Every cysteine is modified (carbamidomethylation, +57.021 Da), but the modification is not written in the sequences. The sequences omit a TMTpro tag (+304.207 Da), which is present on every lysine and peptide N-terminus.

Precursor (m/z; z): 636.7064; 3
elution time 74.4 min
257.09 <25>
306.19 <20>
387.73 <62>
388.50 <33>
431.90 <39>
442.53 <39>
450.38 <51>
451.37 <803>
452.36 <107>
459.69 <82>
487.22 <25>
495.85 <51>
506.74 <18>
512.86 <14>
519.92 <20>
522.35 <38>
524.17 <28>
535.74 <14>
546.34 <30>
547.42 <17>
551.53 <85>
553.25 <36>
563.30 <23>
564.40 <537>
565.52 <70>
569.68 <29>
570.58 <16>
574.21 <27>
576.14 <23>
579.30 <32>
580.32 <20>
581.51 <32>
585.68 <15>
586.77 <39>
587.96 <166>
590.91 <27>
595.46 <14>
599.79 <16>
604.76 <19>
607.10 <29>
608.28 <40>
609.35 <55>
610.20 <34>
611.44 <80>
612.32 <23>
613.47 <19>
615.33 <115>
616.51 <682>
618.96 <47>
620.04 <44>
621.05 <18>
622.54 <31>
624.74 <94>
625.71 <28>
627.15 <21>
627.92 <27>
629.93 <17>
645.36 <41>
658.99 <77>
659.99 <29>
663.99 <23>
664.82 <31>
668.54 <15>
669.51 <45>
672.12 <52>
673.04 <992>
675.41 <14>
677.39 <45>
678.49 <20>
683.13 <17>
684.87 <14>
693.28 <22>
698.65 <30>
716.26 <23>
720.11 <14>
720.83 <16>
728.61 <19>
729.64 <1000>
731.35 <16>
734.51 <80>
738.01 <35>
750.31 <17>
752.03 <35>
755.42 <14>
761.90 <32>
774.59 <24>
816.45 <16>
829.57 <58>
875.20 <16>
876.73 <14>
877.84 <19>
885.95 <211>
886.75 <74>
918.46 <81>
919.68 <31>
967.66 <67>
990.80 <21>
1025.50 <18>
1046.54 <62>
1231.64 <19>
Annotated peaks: b12++ 729.64, b11++ 673.04, y1 451.37, b10++ 616.51, y2 564.40, b9++ 587.96, b4-H2O 615.33, y1 13C 452.36, b7++ 459.69, b7 918.46, y4 734.51, y2 13C 565.52, b8 1046.54, y6++ 495.85, y3 677.39, y2-H2O 546.34, y3 13C 678.49, b10 1231.64
Possible sequences:
1. DVGGEGVQQGLLK - 99%
PTMs: only the fixed ones
Formula: C71[13C]14H144N18[15N]4O26
Calculated monoisotopic mass: 1907.0973 Da
Mass error: +0.0 ppm
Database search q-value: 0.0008
Taxon: Mus musculus
Observed mass: 1907.097 Da
Stretches of unproven order: D1-V7

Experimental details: The sample originates from Mus musculus. The proteins had been digested by trypsin. The instrument was Orbitrap Eclipse, and the fragmentation method was CID. Fragment m/z values are accurate only to about 0.5.